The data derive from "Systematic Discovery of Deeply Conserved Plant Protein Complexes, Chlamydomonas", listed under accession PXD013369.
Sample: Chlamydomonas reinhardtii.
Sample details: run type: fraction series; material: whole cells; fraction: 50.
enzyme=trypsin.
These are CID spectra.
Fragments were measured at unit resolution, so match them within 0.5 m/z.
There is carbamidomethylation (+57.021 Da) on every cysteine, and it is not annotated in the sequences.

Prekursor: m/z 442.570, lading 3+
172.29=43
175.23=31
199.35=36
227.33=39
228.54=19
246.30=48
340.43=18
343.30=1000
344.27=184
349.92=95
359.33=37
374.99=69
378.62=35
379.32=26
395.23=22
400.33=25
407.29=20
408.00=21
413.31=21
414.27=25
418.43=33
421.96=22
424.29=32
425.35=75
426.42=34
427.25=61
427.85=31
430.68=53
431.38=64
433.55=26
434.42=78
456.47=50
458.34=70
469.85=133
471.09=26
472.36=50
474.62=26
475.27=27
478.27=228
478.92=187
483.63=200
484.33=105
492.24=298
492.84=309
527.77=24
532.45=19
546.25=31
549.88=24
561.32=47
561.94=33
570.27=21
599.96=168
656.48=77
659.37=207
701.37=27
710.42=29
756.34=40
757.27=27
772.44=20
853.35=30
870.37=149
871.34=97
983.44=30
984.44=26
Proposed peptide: YLHVAGDNLPAR
Conf.: 0.99
Alternatives: -
Chemical formula: C59H92N18O17
Calculated monoisotopic mass: 1324.6888 Da
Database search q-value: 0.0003
Precursor neutral mass: 1324.688 Da
Assignments: 175.23 (y1), 246.30 (y2), 343.30 (y3), 456.47 (y4), 414.27 (b3), 756.34 (b7), 870.37 (b8), 983.44 (b9), 492.24 (b9^2), 483.63 (b9-H2O^2), 871.34 (b8+i)